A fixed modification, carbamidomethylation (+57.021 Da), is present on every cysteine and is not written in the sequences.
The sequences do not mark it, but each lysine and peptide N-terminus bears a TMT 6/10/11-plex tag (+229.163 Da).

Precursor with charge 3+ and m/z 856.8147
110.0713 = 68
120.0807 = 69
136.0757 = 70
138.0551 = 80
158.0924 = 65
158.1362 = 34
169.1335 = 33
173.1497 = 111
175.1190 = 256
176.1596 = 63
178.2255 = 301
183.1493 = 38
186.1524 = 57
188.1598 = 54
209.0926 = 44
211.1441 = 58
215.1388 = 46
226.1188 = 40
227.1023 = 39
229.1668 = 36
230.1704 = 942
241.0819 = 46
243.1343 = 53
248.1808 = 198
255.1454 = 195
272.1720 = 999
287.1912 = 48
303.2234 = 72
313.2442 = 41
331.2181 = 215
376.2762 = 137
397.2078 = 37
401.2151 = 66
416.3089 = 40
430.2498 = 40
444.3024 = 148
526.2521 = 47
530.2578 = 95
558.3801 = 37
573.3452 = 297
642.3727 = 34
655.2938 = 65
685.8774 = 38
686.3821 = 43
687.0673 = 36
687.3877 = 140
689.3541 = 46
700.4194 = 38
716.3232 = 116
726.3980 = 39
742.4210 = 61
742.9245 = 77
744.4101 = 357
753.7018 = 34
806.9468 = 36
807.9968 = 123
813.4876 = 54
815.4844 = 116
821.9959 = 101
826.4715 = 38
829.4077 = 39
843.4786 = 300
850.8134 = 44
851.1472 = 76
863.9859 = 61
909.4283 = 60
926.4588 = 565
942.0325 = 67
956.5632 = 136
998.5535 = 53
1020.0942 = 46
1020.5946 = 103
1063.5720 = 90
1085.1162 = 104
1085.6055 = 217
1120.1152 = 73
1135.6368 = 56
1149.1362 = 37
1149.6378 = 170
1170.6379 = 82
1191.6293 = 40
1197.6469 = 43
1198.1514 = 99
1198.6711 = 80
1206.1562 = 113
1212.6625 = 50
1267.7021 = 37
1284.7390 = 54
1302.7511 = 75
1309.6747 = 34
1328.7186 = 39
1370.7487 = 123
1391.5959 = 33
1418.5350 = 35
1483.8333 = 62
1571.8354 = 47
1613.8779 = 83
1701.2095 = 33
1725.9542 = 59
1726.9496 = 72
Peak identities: 158.0924 (y1-NH3), 175.1190 (y1), 183.1493 (int PL-CO), 209.0926 (int EP-H2O), 211.1441 (int PL), 215.1388 (int LE-CO), 227.1023 (int EP), 230.1704 (intact tag), 243.1343 (int LE), 255.1454 (y2-NH3), 272.1720 (y2), 303.2234 (a1), 331.2181 (b1), 397.2078 (int PLGE), 401.2151 (y3), 416.3089 (a2), 444.3024 (b2), 526.2521 (int PLGEE), 530.2578 (y4), 558.3801 (int LSK), 573.3452 (b3), 655.2938 (int PLGEEE), 685.8774 (y10++), 686.3821 (y10++ M+1), 687.3877 (b4), 716.3232 (y6), 726.3980 (b5-H2O), 742.4210 (y11++), 742.9245 (y11++ M+1), 744.4101 (b5), 806.9468 (y12++), 813.4876 (b11-NH3++), 815.4844 (a6), 821.9959 (b11++), 829.4077 (y7), 843.4786 (b6), 850.8134 (parent-H2O+++), 851.1472 (parent-NH3+++), 909.4283 (y8-NH3), 926.4588 (y8), 956.5632 (b7), 998.5535 (y16++), 1020.0942 (b15++), 1020.5946 (b15++ M+1), 1085.6055 (b8), 1149.1362 (b17++), 1267.7021 (b10-H2O), 1370.7487 (y10), 1483.8333 (y11), 1725.9542 (y13), 1726.9496 (y13 M+1)
Proposed peptides:
#1 TLENGVLELSKPLGEEEPR (99%)
PTMs: only the fixed ones
Monoisotopic mass: 2567.4212 Da
Bonds covered: 16 of 18
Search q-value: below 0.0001
Protein: Nestin (Nes, Q6P5H2)
Position in protein: 597-615
Species: Mus musculus
Residues whose order the peaks leave open: S10-K11, G14-E15

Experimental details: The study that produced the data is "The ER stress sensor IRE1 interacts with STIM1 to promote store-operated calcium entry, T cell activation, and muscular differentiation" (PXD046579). Source species: Mus musculus. Recorded for this sample: strain: mouse embryonic fibroblasts; material: cells; medium: 25 mM glucose medium; extract: Fe-NTA phosphopeptide enrichment; mixed genotypes: IRE1 knockout and IRE1 knockout with IRE1-HA re-expression. The proteins underwent trypsin digestion. Fragment spectra were generated by HCD and measured on Orbitrap Fusion Lumos.